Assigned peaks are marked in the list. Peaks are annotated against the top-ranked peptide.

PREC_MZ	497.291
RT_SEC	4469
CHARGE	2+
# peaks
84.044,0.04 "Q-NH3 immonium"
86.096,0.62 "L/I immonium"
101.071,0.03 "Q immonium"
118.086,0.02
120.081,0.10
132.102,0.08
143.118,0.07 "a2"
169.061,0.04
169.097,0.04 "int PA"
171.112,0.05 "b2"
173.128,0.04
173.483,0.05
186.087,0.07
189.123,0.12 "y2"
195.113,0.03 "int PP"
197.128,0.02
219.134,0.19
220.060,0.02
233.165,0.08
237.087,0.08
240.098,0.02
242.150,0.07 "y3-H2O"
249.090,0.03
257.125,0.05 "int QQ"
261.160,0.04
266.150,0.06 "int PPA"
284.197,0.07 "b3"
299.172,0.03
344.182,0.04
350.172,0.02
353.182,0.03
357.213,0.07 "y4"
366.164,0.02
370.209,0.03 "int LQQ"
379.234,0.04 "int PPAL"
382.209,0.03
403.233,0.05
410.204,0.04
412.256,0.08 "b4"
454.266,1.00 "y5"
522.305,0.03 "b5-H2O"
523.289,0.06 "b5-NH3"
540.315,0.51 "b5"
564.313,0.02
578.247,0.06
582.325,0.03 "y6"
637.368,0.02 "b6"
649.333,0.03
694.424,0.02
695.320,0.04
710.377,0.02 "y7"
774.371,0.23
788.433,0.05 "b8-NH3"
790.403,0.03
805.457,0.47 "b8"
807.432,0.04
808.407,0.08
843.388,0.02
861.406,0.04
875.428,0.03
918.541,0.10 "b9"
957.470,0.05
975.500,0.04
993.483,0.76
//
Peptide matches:
- GLLQQPPALG (confidence 99%)
Mods: none
Elemental formula: C45H76N12O13
Monoisotopic mass: 992.5655 Da
Cleavages seen: 7 of 9
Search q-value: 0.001
Residues the ladder does not order: G1-L2, P7-A8

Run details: Source species: Homo sapiens. Recorded for this sample: run type: fraction series; strain: SK-N-MC expressing HLA-A*02:01; material: cells; health: Ewing sarcoma; treatment: untreated; extract: HLA class I peptides (bb7.2 immunoprecipitation); fraction: 10. Keep in mind that nobody digested this sample with a protease before measuring it. The peptides were measured on Orbitrap Fusion.